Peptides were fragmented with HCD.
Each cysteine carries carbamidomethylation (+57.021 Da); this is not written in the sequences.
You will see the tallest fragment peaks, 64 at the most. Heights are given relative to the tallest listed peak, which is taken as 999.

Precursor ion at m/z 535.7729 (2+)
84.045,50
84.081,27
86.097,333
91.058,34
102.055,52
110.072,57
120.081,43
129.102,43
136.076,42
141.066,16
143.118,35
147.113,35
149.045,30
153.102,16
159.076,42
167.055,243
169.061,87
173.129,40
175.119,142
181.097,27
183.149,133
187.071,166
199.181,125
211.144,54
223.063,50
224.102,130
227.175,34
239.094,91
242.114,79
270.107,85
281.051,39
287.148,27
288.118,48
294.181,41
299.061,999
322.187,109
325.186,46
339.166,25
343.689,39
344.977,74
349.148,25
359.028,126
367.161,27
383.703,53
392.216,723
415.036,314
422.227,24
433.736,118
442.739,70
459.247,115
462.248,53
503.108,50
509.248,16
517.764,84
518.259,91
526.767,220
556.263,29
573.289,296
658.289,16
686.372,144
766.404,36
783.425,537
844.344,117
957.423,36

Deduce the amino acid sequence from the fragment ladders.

The precursor at m/z 535.7729 with charge 2+ has a neutral mass of 1069.531 Da.

Series: y; read from: C-terminus; start: water plus a proton (19.018):
y1 175.119: +156.101 = R
y2 322.187: +147.068 = F
y3 459.247: +137.060 = H
y4 573.289: +114.042 = N
y5 686.372: +113.083 = L/I
y6 783.425: +97.053 = P
From the final y ion to the full peptide (MH+): 287.11 = perhaps T + W (order unknown)

Here is the b series, read from the N-terminus and starting from a proton (1.007):
b ion 187.071: +186.064 = perhaps W, or A + D, or E + G (order unknown)
b ion 288.118: +101.047 = T

Partial sequence: [186.064]TPLNHFR. Leu and Ile weigh the same, so both are written L.

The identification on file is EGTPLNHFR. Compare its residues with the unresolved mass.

EG weighs 186.064, for the gap of 186.064.
Its calculated mass is 1069.530 Da, and the precursor gives 1069.531.

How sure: very high, 99%
Peak assignments:
y1 175.119
y2 322.187
y3 459.247
y4 573.289
y4²⁺ 287.148
y5 686.372
y5²⁺ 343.689
y6 783.425
y6²⁺ 392.216
y7²⁺ 442.739
b2 187.071
b3 288.118
y4-NH3 556.263
y6-NH3 766.404
y6-NH3²⁺ 383.703
y7-H2O²⁺ 433.736
y8-H2O²⁺ 462.248
b2-H2O 169.061
b3-H2O 270.107
b4-H2O 367.161
a1 102.055
a2 159.076
prec-H2O²⁺ 526.767
internal PL-CO 183.149
internal PL 211.144
internal PLN 325.186
imm. E-H2O 84.045
imm. L/I 86.097
imm. H 110.072
imm. F 120.081